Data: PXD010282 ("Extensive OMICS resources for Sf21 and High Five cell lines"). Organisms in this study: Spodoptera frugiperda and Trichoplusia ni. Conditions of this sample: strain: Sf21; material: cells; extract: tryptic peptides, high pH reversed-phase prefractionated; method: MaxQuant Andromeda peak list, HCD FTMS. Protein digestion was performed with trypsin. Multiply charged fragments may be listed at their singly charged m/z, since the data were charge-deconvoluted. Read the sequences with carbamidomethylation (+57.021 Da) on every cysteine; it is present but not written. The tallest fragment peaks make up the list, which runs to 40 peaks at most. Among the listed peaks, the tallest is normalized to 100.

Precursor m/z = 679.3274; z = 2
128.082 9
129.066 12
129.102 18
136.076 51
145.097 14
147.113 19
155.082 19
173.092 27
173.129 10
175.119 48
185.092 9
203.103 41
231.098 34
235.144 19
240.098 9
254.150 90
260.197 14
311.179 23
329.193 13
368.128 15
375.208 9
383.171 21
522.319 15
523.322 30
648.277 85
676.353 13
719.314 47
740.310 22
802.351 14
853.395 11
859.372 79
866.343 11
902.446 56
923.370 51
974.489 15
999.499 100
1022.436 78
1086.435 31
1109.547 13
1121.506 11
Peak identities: 147.11 -> y1 +K; 260.20 -> y2 +I; 676.35 -> y6; 902.45 -> y8 +PE; 999.50 -> y9 +P; 231.10 -> b2 +TE; 129.10 -> y1-H2O; 1109.55 -> y10-H2O; 203.10 -> a2
Peptide candidates:
#1 TEQPPESAEEIK - 99%
PTMs: none; Chemical formula: C57H92N14O24; Monoisotopic mass: 1356.6409 Da; Order taken from the database: T1-E2, P5-E6, S7-E10